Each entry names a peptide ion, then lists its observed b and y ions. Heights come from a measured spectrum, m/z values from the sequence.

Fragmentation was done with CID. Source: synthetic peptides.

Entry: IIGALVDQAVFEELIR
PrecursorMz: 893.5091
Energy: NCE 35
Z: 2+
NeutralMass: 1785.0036
moz: [284.197,288.203,355.234,401.287,468.318,530.330,552.806,567.386,610.320,659.372,682.413,716.396,751.914,780.425,806.441,810.472,836.967,881.509,905.509,976.546,980.578,1104.605,1127.646,1219.632,1256.688,1318.700,1385.731,1431.784,1498.815,1502.821,1559.843,1611.899,1672.927]
I: [2,5,13,8,11,20,1,16,1,30,10,3,2,14,85,13,5,16,45,41,32,28,11,100,9,58,8,20,7,2,10,9,1]
ion: ["b(3)","y(2)","b(4)","y(3)","b(5)","y(4)","y(9)++","b(6)","y(10)++","y(5)","b(7)","y(12)++","y(13)++","y(14)++","y(6)","b(8)","y(15)++","b(9)","y(7)","y(8)","b(10)","y(9)","b(11)","y(10)","b(12)","y(11)","b(13)","y(12)","b(14)","y(13)","y(14)","b(15)","y(15)"]

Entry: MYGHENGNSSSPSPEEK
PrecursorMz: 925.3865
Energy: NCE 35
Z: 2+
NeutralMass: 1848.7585
moz: [276.155,295.111,352.133,405.198,489.191,502.251,539.206,559.752,589.283,618.234,631.249,686.336,723.291,732.277,749.824,773.368,778.335,787.812,789.298,852.334,859.866,860.400,903.341,947.432,990.373,1061.475,1077.405,1118.496,1164.438,1232.539,1261.490,1348.522,1361.582,1445.575,1498.641,1555.662,1574.618,1703.660,1718.725]
I: [7,1,1,1,18,65,1,1,11,37,1,95,2,31,52,47,100,2,9,14,45,45,30,31,19,17,21,46,53,75,3,48,57,2,4,9,23,10,1]
ion: ["y(2)","b(2)","b(3)","y(3)","b(4)","y(4)","b(10)++","y(11)++","y(5)","b(5)","b(12)++","y(6)","b(14)++","b(6)","y(14)++","y(7)","y(15)++","b(15)++","b(7)","b(16)++","y(16)++","y(8)","b(8)","y(9)","b(9)","y(10)","b(10)","y(11)","b(11)","y(12)","b(12)","b(13)","y(13)","b(14)","y(14)","y(15)","b(15)","b(16)","y(16)"]

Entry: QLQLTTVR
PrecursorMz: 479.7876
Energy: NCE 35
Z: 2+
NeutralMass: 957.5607
moz: [175.119,242.150,274.187,295.187,359.216,370.208,375.235,476.283,584.340,589.367,685.388,717.425,784.456,830.509]
I: [21,17,22,1,17,11,100,10,6,85,1,56,2,7]
ion: ["y(1)","b(2)","y(2)","y(5)++","y(6)++","b(3)","y(3)","y(4)","b(5)","y(5)","b(6)","y(6)","b(7)","y(7)"]